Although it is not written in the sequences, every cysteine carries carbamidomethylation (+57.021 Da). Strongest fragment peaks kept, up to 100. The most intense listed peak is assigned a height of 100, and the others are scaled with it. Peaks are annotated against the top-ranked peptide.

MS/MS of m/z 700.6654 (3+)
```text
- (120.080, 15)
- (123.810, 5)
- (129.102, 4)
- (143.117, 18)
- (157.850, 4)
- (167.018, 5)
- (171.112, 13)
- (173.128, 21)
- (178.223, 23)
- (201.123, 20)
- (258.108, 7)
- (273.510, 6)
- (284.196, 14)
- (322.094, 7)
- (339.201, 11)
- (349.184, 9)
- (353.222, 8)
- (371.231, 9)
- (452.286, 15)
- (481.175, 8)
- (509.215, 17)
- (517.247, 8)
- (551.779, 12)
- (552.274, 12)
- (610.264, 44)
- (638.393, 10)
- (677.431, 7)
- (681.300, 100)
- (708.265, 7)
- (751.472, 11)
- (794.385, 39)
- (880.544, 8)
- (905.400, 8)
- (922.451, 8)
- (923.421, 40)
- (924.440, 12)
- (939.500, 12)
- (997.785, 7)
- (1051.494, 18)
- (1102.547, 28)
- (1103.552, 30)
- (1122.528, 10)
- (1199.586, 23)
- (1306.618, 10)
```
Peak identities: y_3 349.184, y_4 509.215, y_5 610.264, y_6 681.300, y_7 794.385, y_8 923.421, y_9 1051.494, y_10 1122.528, b_2 171.112, b_3 284.196, b_4 371.231, b_12 1306.618, y_8-H2O 905.400, y_9-H2O(2+) 517.247, b_4-H2O 353.222, b_5-H2O 452.286, a_2 143.117, int(LS-CO) 173.128, int(LS) 201.123, int(QE) 258.108, imm(F) 120.080
Peptide call: GILSVMDDFAQEIATCSSR
Estimated confidence: 99%
Calculated monoisotopic mass: 2098.9663 Da
Mass error: +3.8 ppm
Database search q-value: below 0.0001
Measured neutral mass: 2098.974 Da
Residues the ladder does not order: G1-I2, V5-F9, S17-R19

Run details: Proteins were digested with trypsin. The instrument was Orbitrap Fusion Lumos, and the fragmentation method was HCD.